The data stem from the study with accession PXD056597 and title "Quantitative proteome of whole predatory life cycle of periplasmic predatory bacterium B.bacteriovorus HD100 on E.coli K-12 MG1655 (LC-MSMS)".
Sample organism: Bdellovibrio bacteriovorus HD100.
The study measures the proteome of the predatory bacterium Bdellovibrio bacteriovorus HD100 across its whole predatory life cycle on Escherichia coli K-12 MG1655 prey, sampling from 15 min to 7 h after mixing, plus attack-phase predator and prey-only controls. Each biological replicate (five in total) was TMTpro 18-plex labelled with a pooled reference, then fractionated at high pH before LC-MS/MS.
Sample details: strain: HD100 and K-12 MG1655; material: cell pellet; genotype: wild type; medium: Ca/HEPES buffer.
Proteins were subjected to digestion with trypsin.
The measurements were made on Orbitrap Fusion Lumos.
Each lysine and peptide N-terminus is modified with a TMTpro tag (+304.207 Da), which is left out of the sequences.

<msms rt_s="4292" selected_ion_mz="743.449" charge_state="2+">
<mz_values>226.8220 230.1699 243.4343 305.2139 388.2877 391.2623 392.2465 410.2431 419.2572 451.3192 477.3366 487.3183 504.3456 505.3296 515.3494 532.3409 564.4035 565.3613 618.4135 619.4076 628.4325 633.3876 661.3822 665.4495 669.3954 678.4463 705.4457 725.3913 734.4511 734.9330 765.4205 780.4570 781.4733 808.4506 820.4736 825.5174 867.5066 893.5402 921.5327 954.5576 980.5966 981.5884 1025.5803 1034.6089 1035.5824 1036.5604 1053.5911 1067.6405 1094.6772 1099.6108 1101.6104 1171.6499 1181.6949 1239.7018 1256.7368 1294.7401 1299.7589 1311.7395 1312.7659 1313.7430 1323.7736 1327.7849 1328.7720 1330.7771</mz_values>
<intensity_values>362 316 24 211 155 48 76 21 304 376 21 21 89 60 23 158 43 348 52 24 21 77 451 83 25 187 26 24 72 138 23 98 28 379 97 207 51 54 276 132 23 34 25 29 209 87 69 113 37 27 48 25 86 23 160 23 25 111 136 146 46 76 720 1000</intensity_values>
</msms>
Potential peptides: {"NLEFLNK": "99%"}
Chemical formula: C56[13C]14H114N12[15N]4O18
Backbone bonds with an ion: 6 of 6
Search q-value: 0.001
Protein match: EcxA zinc-binding domain-containing protein (Bd3137, Q6MIL8)
Taxon: Bdellovibrio bacteriovorus
Order not shown by the fragments: none
Assignments: 661.38 (b3); 808.45 (b4); 451.32 (y1); 565.36 (y2); 419.26 (b1); 921.53 (b5); 305.21 (intact tag); 1035.58 (b6); 825.52 (y4); 678.45 (y3); 532.34 (b2); 734.93 (parent-NH3²⁺); 954.56 (y5); 1067.64 (y6); 780.46 (a4); 504.35 (a2); 633.39 (a3); 893.54 (a5); 391.26 (a1)